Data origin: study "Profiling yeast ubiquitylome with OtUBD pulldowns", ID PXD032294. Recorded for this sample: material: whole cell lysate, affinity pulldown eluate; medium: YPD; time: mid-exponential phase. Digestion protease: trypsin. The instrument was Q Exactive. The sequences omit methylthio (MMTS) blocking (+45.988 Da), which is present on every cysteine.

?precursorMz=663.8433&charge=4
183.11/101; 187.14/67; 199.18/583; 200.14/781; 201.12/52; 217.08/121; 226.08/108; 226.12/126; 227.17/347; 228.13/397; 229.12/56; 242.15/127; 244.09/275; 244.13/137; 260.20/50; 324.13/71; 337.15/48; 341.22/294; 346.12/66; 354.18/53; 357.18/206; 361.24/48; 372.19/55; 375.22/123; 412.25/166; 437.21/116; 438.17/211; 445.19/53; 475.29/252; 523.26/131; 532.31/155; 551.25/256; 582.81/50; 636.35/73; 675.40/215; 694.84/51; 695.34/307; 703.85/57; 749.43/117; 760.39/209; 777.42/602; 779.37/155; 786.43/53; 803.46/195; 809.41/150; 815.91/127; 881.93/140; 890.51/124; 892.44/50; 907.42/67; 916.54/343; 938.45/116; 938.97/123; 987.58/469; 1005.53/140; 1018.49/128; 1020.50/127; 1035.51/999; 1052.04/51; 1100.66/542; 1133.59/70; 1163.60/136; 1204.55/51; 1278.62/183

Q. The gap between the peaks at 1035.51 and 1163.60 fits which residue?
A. The gap is 128.09, which matches lysine (K), residue mass 128.09.

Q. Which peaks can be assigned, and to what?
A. 260.20 y2, 361.24 y3, 475.29 y4, 532.31 y5, 809.41 y7, 938.45 y8, 1035.51 y9, 1163.60 y10, 1278.62 y11, 703.85 y12^2, 760.39 y13^2, 881.93 y15^2, 1052.04 y18^2, 227.17 b2, 777.42 b7, 890.51 b8, 1005.53 b9, 1133.59 b10, 1018.49 y9-17, 694.84 y12-18^2, 695.34 y12-17^2, 815.91 y14-17^2, 199.18 a2, 749.43 a7, 201.12 internal LD-28, 229.12 internal LD, 242.15 internal QL, 244.09 internal DQ, 244.13 internal DK, 324.13 internal DAH, 357.18 internal IDQ, 372.19 internal QDK, 437.21 internal LDAH, 438.17 internal DAHN

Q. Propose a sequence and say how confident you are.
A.
1. ILDAHNIIDQLQDKPENYGNTLK (99%)
Probable second peptide in the scan: NILALQSISLQK/2 at m/z 664.40, with 228.13 b2, 341.22 b3, 412.25 b4, 675.40 y6, 803.46 y7, 916.54 y8, 987.58 y9, 1100.66 y10